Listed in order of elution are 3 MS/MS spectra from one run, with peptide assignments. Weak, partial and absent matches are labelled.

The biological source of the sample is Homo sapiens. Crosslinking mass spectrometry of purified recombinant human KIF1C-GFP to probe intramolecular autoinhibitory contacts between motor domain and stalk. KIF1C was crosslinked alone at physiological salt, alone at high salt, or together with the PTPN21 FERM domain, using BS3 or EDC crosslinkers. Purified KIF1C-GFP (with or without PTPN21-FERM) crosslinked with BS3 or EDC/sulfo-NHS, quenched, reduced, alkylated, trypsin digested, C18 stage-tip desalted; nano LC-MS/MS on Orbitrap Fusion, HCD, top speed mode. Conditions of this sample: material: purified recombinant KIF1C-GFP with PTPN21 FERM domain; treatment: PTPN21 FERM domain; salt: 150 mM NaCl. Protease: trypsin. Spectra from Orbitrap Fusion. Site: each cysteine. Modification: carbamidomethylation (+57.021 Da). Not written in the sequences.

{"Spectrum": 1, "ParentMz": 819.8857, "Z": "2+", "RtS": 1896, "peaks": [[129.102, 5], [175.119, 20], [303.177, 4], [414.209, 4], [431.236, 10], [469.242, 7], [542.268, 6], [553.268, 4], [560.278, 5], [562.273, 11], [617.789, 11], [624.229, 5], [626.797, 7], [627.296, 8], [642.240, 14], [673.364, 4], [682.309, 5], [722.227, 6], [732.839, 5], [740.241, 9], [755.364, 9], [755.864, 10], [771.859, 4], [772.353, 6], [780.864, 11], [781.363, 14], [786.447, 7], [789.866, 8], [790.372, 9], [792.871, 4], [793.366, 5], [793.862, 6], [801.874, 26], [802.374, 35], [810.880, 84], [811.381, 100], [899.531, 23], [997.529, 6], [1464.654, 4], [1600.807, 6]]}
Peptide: EKEEADLLLEQQR with a calcium ion in place of two protons (+37.947 Da); the site is not settled - 90%
Fragment annotation: 811.381 parent-18^2+ 13C, 810.880 parent-18^2+, 899.531 y7, 175.119 y1, 617.789 y10-18^2+, 562.273 y9^2+, 755.864 y12^2+ 13C, 431.236 y3, 740.241 b6, 755.364 y12^2+, 627.296 y10^2+ 13C, 626.797 y10^2+, 786.447 y6, 722.227 b6-18, 542.268 y4-18, 560.278 y4, 682.309 y11-18^2+, 414.209 y3-17, 673.364 y5, 1464.654 b12, 303.177 y2, 553.268 y9-18^2+

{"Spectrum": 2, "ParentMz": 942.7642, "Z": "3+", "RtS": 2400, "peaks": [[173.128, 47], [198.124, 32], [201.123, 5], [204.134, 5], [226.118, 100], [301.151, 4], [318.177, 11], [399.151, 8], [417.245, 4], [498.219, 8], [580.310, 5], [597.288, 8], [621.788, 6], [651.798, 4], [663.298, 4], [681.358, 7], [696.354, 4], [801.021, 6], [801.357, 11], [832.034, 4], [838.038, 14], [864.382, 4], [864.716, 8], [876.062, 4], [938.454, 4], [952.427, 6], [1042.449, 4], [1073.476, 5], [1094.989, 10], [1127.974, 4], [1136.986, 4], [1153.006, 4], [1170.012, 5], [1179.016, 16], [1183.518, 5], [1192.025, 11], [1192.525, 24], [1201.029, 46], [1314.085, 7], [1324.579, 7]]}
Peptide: SIPQPDGEVVVTLEPCEGAETYVNGK with a calcium ion in place of two protons (+37.947 Da); the site is not settled - 40%
Fragment annotation: 226.118 int PQ, 173.128 a2, 1201.029 y22^2+, 198.124 int PQ-28, 1192.525 y22-17^2+, 318.177 y3, 1192.025 y22-18^2+, 1094.989 y20^2+, 597.288 int PDGEVV, 399.151 int PDGE, 498.219 int PDGEV, 681.358 y6, 1324.579 y12, 952.427 y17^2+, 201.123 b2, 580.310 y5, 204.134 y2, 417.245 y4, 301.151 y3-17, 938.454 y9, 876.062 y24^3+

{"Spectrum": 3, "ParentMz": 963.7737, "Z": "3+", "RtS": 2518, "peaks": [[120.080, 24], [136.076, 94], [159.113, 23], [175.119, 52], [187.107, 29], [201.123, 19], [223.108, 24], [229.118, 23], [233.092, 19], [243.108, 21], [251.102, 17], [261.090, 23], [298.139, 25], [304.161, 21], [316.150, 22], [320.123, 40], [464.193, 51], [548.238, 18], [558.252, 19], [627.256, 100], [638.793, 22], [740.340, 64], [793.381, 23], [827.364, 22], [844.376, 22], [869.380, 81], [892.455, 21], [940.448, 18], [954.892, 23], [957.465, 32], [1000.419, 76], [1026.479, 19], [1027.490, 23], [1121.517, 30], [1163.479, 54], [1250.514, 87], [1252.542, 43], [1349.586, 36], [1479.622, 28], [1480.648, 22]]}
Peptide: VSENQSAQLSYSVEVSYM[+15.9949]EIYCER as its M+2 isotope - 90%
Chemical formula: C122H187N31O46S2; Backbone bonds with an ion: 11 of 23; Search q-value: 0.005; Protein match: Kinesin-like protein KIF1C (KIF1C, O43896); Organism: Homo sapiens
Fragment annotation: 627.256 y4, 136.076 imm. Y, 869.380 y6, 740.340 y5, 175.119 y1, 464.193 y3, 957.465 b9, 187.107 b2, 298.139 b3-18, 223.108 int SY-28, 159.113 a2, 1027.490 b10-18 13C, 229.118 int VE, 844.376 b8, 316.150 b3, 304.161 y2, 243.108 int NQ, 558.252 b5, 233.092 int SY-18, 1026.479 b10-18, 201.123 int LS, 251.102 int SY